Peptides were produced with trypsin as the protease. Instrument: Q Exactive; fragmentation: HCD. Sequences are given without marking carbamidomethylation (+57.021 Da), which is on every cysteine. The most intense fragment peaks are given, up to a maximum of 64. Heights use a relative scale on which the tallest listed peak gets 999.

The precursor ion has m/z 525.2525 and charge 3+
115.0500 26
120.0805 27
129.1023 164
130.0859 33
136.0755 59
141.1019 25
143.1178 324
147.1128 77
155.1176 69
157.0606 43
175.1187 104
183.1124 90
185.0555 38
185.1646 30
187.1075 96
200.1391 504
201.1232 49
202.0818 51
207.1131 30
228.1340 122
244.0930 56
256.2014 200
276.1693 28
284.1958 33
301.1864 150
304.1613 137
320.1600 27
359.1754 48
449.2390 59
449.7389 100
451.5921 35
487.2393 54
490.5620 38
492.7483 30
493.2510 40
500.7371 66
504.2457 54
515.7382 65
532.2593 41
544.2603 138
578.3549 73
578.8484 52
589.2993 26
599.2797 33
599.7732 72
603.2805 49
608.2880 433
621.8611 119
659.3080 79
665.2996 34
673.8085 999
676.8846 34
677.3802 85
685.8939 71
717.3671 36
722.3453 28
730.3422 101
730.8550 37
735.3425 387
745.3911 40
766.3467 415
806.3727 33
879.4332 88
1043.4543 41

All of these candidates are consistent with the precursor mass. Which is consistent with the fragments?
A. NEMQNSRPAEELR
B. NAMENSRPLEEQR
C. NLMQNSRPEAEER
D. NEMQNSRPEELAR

Chosen: C (NLMQNSRPEAEER). Number of matched b and y ions: 3 for A, 2 for B, 10 for C and 3 for D.

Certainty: 0.99
Labelled peaks:
y1+	175.1187
a2+	200.1391
internal NS	202.0818
b2+	228.1340
y2+	304.1613
b3+	359.1754
b4+	487.2393
y4+	504.2457
y9++	544.2603
y10-H2O++	599.2797
y10-NH3++	599.7732
y10++	608.2880
y11-NH3++	665.2996
y11++	673.8085
y6+	730.3422